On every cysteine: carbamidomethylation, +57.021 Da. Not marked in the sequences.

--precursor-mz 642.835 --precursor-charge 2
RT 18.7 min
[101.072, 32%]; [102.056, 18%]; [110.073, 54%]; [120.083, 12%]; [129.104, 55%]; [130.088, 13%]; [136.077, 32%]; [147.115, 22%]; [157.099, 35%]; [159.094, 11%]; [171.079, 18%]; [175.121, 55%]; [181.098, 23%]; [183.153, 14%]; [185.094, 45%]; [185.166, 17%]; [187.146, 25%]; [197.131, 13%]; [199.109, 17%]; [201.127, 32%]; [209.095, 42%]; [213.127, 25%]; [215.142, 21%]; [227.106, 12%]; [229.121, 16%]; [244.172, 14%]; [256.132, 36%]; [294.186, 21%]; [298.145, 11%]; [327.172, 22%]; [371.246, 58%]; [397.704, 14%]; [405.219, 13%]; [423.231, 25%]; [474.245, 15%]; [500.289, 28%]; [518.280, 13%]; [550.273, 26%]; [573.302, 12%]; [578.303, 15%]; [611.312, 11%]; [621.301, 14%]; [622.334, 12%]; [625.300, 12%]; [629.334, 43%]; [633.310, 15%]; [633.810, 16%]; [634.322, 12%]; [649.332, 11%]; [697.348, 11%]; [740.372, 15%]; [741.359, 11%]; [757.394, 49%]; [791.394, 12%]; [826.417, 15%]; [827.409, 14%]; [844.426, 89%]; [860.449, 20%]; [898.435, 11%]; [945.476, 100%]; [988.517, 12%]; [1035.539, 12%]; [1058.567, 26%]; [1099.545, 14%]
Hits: {"EPITSQEEPVR": "confident"}
Modifications: none
Formula: C54H89N15O21
Monoisotopic mass: 1283.6357 Da
Explained intensity: 45%
Bonds covered: 8 of 10
Species: Homo sapiens
Precursor neutral mass: 1283.655 Da
Order taken from the database: E1-P2, P9-V10
Fragment assignments: 101.072 -> immonium Q; 102.056 -> a1; 175.121 -> y1; 187.146 -> int. IT-CO; 197.131 -> int. PV; 199.109 -> a2; 209.095 -> b2-H2O; 215.142 -> int. IT; 227.106 -> b2; 371.246 -> y3; 423.231 -> b4-H2O; 500.289 -> y4; 629.334 -> y5; 634.322 -> precursor-NH3++; 740.372 -> y6-NH3; 757.394 -> y6; 826.417 -> y7-H2O; 844.426 -> y7; 945.476 -> y8; 1058.567 -> y9

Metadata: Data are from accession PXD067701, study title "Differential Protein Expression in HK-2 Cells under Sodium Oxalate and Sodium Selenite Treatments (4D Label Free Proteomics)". The sample was prepared from Homo sapiens. Sample details: strain: HK-2; material: cells; treatment: sodium oxalate. Proteins were subjected to digestion with trypsin. These are HCD spectra acquired on Q Exactive.